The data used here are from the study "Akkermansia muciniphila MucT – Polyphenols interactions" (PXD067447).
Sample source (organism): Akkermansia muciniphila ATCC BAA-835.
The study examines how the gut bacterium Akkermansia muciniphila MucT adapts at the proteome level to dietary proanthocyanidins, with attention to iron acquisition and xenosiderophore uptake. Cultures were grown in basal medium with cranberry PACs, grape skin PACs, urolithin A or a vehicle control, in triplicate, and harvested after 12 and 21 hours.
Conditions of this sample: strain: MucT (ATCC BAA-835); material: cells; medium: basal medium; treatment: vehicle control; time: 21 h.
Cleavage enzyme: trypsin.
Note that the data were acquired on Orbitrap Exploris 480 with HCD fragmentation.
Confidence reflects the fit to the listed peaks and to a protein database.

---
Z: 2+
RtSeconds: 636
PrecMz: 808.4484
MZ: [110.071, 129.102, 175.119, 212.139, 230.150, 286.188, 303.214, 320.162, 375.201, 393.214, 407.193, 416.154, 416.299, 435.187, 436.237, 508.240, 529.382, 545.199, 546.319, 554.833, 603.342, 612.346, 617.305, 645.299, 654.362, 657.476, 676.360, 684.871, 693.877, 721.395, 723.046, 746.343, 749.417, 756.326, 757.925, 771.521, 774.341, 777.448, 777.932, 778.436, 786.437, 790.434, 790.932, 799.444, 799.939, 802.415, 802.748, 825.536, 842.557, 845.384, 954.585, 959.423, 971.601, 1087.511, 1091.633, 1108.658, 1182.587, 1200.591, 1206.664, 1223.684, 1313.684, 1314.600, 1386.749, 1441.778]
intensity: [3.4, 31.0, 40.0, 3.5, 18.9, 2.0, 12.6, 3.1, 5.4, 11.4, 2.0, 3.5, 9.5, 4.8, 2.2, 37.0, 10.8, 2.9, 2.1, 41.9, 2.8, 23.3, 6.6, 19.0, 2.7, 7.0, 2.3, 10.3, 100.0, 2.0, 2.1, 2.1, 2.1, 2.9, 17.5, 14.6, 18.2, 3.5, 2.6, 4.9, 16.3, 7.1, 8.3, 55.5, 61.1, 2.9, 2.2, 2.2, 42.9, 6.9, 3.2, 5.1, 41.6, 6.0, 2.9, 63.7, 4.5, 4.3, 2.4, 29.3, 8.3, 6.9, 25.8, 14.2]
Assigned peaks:
110.071  imm H
175.119  y1
212.139  b2-18
230.150  b2
286.188  y2-17
303.214  y2
375.201  b3-18
393.214  b3
407.193  int KYD
416.154  int YDH
416.299  y3
508.240  b4
529.382  y4
545.199  int YDHE
546.319  y9-17(2+)
554.833  y9(2+)
603.342  y10-18(2+)
612.346  y10(2+)
617.305  a5
645.299  b5
657.476  y5
684.871  y11-18(2+)
693.877  y11(2+)
721.395  b12(2+)
746.343  a6
749.417  y12-17(2+)
756.326  b6-18
757.925  y12(2+)
771.521  y6
774.341  b6
799.444  precursor-18(2+)
799.939  precursor-17(2+)
825.536  y7-17
842.557  y7
845.384  b7
959.423  b8
971.601  y8
1087.511  b9
1091.633  y9-17
1108.658  y9
1182.587  b10-18
1200.591  b10
1206.664  y10-17
1223.684  y10
1313.684  b11
1386.749  y11
1441.778  b12
Candidates: {"TKYDHEANKLLKR": "99%"}
Modifications: none
Elemental formula: C71H118N22O21
Calculated monoisotopic mass: 1614.8842 Da
Mass error: -1.2 ppm
Explained intensity: 88%
Bonds covered: 12 of 12
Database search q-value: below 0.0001
Protein: Uncharacterized protein (Amuc_1473, B2UL22)
Taxon: Akkermansia muciniphila